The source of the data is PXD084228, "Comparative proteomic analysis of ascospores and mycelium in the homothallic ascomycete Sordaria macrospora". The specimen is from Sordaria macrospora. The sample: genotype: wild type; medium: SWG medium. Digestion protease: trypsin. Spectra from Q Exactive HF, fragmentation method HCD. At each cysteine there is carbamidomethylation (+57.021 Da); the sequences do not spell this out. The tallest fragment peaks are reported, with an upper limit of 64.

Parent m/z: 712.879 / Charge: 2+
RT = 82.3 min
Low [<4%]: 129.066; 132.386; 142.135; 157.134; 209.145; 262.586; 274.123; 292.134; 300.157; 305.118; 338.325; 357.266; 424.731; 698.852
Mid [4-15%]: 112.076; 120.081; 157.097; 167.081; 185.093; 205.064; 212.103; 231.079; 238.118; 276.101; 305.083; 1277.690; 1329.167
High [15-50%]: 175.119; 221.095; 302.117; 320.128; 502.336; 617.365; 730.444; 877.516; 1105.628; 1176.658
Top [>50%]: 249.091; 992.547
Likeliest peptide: M(+15.99)TALDFIDTLIR
Match confidence: 99%
Runners-up: none found
Modified residues: oxidation on M1 | Theoretical neutral mass: 1423.7381 Da | Share of listed intensity explained: 82% | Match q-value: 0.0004 | From protein: Elongation factor 3 (SMACR_03040, A0A8S8ZNZ7) | Protein positions: 153-164 | Organism: Sordaria macrospora | Precursor neutral mass: 1423.743 Da | Order not fixed by the main ion series: M1-T2, T9-I11
Fragment matches: y1+ +R at 175.119; y4+ +TLI at 502.336; y5+ +D at 617.365; y6+ +I at 730.444; y7+ +F at 877.516; y8+ +D at 992.547; y9+ +L at 1105.628; y10+ +A at 1176.658; b2+ +M(+15.99)T at 249.091; b3+ +A at 320.128; b2-CH4SO+ at 185.093; b2-H2O+ at 231.079; b3-H2O+ at 302.117; a2+ at 221.095; a3+ at 292.134; ALD internal at 300.157; Imm-F at 120.081